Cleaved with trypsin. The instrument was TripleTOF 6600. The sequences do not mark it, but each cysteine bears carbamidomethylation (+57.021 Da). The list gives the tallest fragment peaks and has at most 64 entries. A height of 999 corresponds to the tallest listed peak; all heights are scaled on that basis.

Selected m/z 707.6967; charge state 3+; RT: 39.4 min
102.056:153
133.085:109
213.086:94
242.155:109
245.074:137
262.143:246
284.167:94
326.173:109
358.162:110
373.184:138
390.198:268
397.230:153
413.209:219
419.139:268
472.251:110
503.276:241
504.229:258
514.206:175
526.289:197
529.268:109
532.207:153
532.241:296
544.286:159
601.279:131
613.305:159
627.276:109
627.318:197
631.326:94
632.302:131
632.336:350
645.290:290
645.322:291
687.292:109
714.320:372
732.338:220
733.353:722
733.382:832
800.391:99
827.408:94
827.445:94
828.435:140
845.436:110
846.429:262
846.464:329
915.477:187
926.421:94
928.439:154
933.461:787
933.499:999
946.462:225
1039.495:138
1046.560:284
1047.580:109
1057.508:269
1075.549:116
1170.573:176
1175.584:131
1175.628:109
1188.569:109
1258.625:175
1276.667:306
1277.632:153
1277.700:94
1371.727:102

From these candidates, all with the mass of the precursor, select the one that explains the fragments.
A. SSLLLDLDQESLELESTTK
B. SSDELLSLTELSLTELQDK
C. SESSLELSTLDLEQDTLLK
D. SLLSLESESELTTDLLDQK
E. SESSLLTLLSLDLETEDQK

Option B, SSDELLSLTELSLTELQDK. Totals of matched b and y ions: 0 for A, 14 for B, 2 for C, 6 for D and 2 for E.

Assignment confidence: near certain, 99%
Peak assignments: 933.499 = y8, 733.382 = y6, 714.320 = b7-18, 632.336 = y5, 846.464 = y7, 1276.667 = y11, 645.322 = b6, 1046.560 = y9, 1057.508 = b10-18, 390.198 = y3, 419.139 = b4, 262.143 = y2, 503.276 = y4, 946.462 = b9, 732.338 = b7, 915.477 = y8-18, 1170.573 = b11-18, 514.206 = b5-18, 102.056 = imm(E), 828.435 = y7-18, 358.162 = int DEL, 845.436 = b8, 1175.628 = y10, 1371.727 = y12-18, 827.408 = b8-18